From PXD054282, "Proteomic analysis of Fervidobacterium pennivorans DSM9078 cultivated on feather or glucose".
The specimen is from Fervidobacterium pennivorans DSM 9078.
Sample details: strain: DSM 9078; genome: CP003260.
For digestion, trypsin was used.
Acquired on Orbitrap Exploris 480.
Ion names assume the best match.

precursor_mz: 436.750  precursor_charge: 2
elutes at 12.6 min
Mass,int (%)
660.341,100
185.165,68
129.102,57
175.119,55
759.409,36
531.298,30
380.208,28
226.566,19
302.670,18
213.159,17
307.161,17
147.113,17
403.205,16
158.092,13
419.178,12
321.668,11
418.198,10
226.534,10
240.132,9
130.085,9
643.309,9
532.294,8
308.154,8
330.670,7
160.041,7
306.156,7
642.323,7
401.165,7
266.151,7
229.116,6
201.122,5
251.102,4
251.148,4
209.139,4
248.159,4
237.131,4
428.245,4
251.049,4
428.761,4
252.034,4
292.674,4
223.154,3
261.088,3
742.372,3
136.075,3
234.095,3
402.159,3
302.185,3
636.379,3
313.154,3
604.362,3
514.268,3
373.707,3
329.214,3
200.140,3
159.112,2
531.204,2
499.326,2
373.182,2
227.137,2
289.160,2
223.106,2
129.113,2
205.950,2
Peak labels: y1 +R at 175.119, y2 +N at 289.160, y3 +N at 403.205, y4 +K at 531.298, y4++ at 266.151, y5 +E at 660.341, y5++ at 330.670, y6 +V at 759.409, y6++ at 380.208, b2 +IV at 213.159, b5++ +EKN at 292.674, y1-NH3 at 158.092, y4-NH3 at 514.268, y5-NH3 at 643.309, y5-H2O++ at 321.668, b4-NH3++ at 227.137, a2 at 185.165, internal VE-CO at 201.122, internal VE at 229.116, imm(R) at 129.113
Best hit: IVEKNNR
Probability: 99%
Other possibilities: nothing close
PTMs: none
Share of listed intensity explained: 57%
Protein match: Large ribosomal subunit protein bL27 (Ferpe_0093, H9U9R2)
Position in protein: 75-81
Observed mass: 871.485 Da
Residues whose order the peaks leave open: none